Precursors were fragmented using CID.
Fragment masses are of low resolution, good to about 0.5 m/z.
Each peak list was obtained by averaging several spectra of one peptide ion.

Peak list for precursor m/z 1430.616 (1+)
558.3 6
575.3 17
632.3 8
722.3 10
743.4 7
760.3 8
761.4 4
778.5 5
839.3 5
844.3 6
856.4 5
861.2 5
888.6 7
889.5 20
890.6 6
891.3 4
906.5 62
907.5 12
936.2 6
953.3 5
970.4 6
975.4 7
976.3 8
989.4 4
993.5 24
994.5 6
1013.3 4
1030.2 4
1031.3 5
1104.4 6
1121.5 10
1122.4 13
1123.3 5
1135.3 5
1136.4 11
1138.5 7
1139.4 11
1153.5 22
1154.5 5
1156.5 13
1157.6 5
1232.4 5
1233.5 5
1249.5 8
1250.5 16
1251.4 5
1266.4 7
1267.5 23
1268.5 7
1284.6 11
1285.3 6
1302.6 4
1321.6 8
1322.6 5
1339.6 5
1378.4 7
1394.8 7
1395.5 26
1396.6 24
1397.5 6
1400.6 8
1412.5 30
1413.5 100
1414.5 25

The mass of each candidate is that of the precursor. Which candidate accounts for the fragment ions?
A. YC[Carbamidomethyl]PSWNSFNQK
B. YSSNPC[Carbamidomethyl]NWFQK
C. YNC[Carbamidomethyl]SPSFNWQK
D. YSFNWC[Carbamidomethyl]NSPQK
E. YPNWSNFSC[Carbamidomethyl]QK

C. Matching the b and y ions to the spectrum gives 3 for A, 4 for B, 10 for C, 3 for D and 3 for E.

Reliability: 0.99
Explained peaks: y7 (906.5); prec-H2O (1412.5); y8 (993.5); y10 (1267.5); y9 (1153.5); y4 (575.3); y10-NH3 (1250.5); b9 (1156.5); y7 iso1 (907.5); b10 (1284.6); y5 (722.3); b9-H2O (1138.5); y10 iso1 (1268.5); y8 iso1 (994.5); y9 iso1 (1154.5); b9 iso1 (1157.6); y10-NH3 iso1 (1251.4)